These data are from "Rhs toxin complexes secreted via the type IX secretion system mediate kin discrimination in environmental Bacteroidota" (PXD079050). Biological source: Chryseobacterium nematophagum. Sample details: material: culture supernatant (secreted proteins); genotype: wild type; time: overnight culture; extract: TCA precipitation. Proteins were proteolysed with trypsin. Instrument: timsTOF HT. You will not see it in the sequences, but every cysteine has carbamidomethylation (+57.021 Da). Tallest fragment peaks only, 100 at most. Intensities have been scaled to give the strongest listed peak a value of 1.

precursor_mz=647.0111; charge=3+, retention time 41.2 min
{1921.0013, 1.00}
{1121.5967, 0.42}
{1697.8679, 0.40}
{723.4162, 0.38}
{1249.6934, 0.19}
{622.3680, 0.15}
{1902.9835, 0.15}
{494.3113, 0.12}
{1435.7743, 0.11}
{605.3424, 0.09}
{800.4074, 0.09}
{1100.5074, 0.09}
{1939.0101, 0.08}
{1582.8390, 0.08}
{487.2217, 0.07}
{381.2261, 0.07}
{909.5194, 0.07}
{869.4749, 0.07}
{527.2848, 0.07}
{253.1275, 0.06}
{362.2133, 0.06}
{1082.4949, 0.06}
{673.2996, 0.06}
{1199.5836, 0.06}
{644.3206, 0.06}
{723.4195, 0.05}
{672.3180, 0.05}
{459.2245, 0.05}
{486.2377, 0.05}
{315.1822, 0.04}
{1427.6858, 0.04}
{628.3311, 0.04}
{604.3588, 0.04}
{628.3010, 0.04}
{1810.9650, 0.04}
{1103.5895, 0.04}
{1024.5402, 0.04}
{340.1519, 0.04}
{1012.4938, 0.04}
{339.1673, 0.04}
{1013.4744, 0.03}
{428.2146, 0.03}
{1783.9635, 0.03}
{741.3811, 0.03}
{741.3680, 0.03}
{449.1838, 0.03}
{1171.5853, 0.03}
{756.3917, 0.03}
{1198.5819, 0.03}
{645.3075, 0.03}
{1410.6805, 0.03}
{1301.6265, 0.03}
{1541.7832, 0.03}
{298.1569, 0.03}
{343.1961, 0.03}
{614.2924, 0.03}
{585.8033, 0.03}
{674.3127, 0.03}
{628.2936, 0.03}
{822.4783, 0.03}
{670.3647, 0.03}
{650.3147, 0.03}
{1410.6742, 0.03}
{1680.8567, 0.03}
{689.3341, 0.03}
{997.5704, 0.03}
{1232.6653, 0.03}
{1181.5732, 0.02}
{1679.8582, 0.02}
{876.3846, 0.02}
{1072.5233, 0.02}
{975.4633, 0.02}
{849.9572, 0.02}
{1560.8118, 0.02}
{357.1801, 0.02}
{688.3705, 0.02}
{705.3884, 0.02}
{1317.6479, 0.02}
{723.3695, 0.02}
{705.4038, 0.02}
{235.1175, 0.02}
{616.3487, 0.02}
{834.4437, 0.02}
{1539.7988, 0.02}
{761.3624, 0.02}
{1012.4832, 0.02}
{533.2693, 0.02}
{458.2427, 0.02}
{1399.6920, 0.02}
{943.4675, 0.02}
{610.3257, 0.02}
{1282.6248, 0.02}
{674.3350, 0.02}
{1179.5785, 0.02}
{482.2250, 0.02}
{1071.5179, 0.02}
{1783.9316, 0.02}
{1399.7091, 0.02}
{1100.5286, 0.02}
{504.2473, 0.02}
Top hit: no reliable match
Measured neutral mass: 1938.011 Da